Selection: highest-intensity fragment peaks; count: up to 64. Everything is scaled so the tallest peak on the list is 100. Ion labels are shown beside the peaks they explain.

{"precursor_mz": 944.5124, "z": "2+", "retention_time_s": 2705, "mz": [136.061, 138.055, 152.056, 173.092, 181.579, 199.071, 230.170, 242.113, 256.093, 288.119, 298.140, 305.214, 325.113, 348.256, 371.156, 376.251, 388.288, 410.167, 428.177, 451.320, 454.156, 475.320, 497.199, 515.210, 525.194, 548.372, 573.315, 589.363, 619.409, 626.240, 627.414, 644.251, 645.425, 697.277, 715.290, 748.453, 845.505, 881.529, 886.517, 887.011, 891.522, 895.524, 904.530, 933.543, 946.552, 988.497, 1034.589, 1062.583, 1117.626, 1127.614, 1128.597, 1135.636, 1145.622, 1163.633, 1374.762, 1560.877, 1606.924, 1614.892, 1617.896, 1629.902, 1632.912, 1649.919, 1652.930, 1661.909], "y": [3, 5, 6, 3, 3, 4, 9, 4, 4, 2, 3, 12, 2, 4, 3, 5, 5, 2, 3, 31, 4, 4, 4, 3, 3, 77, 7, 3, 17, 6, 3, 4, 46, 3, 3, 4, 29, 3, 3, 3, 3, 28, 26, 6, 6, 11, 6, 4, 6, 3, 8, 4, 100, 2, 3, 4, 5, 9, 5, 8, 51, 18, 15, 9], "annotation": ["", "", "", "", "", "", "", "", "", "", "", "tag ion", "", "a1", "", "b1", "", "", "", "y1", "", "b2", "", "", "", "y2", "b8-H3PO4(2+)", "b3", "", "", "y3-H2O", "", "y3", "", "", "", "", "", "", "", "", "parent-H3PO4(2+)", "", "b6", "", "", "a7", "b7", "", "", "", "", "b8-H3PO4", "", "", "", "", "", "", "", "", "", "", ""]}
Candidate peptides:
- (+304.21)-AVNSTRET(+79.97)PPK(+304.21) [firm]
Mods: a TMTpro tag on the N-terminus, phosphorylation on T8 and a TMTpro tag on K11; Chemical formula: C66[13C]14H137N18[15N]4O27P; Calculated mass: 1887.0112 Da; Precursor mass error: -0.5 ppm; Share of listed intensity explained: 49%; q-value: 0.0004

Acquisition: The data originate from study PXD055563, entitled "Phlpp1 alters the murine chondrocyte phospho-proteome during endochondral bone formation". Origin (species): Mus musculus. Conditions of this sample: material: chondrocytes; extract: phosphopeptide enriched (Fe-NTA); fraction: 10. Digestion enzyme: trypsin. MS/MS acquired on Orbitrap Fusion Lumos.